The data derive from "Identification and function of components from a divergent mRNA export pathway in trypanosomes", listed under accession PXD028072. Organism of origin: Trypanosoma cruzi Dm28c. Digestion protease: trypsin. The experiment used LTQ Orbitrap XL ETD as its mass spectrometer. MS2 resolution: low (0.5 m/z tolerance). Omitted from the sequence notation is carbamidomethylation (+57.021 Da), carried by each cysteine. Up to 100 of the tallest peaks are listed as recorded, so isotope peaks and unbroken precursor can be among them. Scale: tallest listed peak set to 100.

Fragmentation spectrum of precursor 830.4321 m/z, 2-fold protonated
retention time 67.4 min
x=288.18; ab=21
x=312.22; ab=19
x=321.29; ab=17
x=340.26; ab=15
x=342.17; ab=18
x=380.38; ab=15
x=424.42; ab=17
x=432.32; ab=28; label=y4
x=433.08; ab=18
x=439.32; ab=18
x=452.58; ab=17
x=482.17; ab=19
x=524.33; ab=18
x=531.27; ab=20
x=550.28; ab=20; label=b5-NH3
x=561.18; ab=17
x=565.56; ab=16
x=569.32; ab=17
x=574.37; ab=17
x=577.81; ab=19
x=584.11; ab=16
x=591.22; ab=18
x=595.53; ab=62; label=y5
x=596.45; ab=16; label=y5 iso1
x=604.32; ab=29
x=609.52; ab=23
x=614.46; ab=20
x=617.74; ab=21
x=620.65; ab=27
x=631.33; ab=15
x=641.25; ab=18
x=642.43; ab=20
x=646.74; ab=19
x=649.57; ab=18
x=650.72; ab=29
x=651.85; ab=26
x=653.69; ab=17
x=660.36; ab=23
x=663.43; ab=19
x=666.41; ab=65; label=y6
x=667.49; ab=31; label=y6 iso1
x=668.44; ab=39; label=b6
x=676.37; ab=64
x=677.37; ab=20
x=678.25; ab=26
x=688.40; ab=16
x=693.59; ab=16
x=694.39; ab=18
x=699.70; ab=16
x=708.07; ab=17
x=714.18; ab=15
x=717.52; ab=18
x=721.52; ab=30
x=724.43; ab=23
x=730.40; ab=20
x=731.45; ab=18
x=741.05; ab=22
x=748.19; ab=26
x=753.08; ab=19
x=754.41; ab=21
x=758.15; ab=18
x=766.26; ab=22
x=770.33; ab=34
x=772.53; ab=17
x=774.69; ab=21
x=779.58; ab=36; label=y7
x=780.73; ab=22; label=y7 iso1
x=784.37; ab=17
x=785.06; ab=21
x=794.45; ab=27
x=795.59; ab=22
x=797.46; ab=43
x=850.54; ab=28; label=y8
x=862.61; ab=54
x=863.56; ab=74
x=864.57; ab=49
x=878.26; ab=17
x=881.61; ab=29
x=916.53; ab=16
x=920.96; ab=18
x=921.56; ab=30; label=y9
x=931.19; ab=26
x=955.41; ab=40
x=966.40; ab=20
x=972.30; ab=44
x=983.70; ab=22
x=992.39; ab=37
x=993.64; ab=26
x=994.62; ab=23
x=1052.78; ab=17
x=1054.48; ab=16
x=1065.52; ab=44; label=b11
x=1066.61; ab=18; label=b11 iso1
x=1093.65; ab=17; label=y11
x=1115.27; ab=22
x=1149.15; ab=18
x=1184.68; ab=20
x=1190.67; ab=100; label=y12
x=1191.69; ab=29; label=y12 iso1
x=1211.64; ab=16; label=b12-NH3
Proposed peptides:
* (fo)-VVNEPTAAALAYGLDK, 55%